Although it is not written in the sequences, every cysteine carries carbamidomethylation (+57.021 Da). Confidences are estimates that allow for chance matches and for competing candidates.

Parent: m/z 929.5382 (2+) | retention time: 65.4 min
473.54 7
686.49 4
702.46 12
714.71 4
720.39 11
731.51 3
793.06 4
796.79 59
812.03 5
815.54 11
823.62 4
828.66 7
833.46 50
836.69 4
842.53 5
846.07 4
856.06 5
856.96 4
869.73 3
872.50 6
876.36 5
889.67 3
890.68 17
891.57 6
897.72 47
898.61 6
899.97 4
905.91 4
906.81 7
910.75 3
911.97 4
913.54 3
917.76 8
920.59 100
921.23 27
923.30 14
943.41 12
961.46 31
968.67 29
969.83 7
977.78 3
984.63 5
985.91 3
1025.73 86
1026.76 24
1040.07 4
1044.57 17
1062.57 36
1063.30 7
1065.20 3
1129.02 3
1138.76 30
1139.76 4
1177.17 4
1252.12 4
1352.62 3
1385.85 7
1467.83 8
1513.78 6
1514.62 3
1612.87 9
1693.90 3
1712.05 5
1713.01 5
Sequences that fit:
1. YAGVDTLLGATPLLGAVVK: very high
Chemical formula: C86H144N20O25
Calculated monoisotopic mass: 1857.0612 Da
Precursor mass error: +0.4 ppm
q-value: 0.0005
Observed mass: 1857.062 Da
Residues whose order the peaks leave open: Y1-V4, D5-L7, P12-L14, G15-A16
Explained peaks:
* 473.54 = y5
* 702.46 = b7-18
* 720.39 = b7
* 796.79 = y8
* 815.54 = b8-18
* 833.46 = b8
* 872.50 = b9-18
* 890.68 = b9
* 891.57 = b9+i
* 897.72 = y9
* 898.61 = y9+i
* 920.59 = precursor-18^2
* 943.41 = b10-18
* 961.46 = b10
* 968.67 = y10
* 969.83 = y10+i
* 1025.73 = y11
* 1026.76 = y11+i
* 1044.57 = b11-18
* 1062.57 = b11
* 1138.76 = y12
* 1139.76 = y12+i
* 1385.85 = b14
* 1467.83 = y15
* 1513.78 = b16
* 1514.62 = b16+i
* 1612.87 = b17
* 1693.90 = b18-18
* 1712.05 = b18
* 1713.01 = b18+i

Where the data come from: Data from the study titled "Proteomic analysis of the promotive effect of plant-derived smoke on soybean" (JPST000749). Sample details: organism: Glycine max (soybean). Cleaved with trypsin. Instrument for these spectra: LTQ Orbitrap. Low-resolution MS/MS; allow 0.5 m/z on fragment masses.